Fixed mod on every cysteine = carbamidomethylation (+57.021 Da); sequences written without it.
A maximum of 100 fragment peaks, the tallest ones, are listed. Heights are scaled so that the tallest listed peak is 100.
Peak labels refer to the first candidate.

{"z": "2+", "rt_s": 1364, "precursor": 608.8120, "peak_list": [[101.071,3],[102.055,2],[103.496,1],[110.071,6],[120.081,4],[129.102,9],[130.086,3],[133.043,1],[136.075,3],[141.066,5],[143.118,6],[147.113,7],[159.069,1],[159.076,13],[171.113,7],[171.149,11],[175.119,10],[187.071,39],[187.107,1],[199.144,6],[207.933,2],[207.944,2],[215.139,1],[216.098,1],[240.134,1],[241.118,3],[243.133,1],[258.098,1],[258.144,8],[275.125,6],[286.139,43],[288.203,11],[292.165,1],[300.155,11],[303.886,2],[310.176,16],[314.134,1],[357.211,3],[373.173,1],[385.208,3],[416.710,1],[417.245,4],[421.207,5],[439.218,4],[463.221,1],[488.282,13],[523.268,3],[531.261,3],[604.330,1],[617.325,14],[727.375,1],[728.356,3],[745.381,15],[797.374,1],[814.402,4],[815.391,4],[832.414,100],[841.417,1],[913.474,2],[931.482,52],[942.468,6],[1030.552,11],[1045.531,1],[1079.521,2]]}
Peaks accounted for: 101.071 is immonium Q; 102.055 is immonium E; 159.076 is a2+; 171.149 is int VV-CO; 175.119 is y1+; 187.071 is b2+; 187.107 is int VS; 199.144 is int VV; 215.139 is int EL-CO; 216.098 is int SQ; 243.133 is int EL; 258.144 is a3+; 286.139 is b3+; 288.203 is y2+; 357.211 is a4+; 385.208 is b4+; 416.710 is y7++; 417.245 is y3+; 488.282 is y4+; 617.325 is y5+; 727.375 is y6-H2O+; 728.356 is y6-NH3+; 745.381 is y6+; 814.402 is y7-H2O+; 815.391 is y7-NH3+; 832.414 is y7+; 913.474 is y8-H2O+; 931.482 is y8+; 1030.552 is y9+
Ranking:
  GEVVSQEAELR [99%]
Protein: Filamin-A-interacting protein 1 (FILIP1, Q7Z7B0) | Position in protein: 697-707 | Order not fixed by the main ion series: G1-E2

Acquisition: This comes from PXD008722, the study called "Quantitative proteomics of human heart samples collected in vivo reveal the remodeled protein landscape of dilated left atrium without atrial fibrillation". Taxon: Homo sapiens. Sample conditions: material: right atrium biopsy; clinical group: mitral valve regurgitation; fraction: 5. The digestion used trypsin. For these measurements the instrument was Q Exactive and fragmentation was done by HCD.